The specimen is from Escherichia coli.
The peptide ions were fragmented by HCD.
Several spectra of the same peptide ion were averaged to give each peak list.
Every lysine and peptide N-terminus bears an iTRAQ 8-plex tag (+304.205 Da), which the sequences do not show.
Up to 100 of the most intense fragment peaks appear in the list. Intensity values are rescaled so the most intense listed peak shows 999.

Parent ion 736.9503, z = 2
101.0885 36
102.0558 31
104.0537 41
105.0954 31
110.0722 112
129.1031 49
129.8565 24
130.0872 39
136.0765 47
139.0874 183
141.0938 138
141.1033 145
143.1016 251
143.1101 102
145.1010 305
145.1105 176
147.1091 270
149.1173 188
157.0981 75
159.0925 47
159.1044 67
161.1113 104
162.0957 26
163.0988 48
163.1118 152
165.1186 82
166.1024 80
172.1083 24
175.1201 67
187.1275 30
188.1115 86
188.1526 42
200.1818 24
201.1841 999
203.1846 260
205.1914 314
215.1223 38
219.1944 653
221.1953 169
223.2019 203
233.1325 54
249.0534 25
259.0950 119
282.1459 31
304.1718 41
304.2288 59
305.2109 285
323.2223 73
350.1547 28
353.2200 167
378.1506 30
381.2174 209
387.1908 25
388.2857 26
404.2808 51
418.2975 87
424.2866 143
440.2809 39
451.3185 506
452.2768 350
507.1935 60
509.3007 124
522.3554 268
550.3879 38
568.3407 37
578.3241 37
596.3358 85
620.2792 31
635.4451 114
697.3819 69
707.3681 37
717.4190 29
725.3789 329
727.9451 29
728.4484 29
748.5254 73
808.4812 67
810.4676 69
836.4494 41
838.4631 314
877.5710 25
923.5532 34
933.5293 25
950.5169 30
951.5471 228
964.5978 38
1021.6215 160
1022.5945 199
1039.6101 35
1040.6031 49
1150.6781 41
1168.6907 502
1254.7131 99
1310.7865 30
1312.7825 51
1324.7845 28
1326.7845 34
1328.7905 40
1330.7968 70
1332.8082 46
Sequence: FGSELLAK [very high]
Calculated mass: 1471.8860 Da | Source protein: Small ribosomal subunit protein uS7 (rpsG, P02359) | Order not fixed by the main ion series: none
Explained peaks: 451.3185 [y1] | 522.3554 [y2] | 635.4451 [y3] | 748.5254 [y4] | 877.5710 [y5] | 964.5978 [y6] | 1021.6215 [y7] | 452.2768 [b1] | 509.3007 [b2] | 596.3358 [b3] | 725.3789 [b4] | 838.4631 [b5] | 951.5471 [b6] | 1022.5945 [b7] | 578.3241 [b3-H2O] | 707.3681 [b4-H2O] | 933.5293 [b6-H2O] | 424.2866 [a1] | 568.3407 [a3] | 697.3819 [a4] | 810.4676 [a5] | 923.5532 [a6] | 727.9451 [precursor-H2O²⁺] | 387.1908 [internal GSEL] | 102.0558 [E immonium] | 305.2109 [whole tag] | 728.4484 [precursor-H2O²⁺ isotope]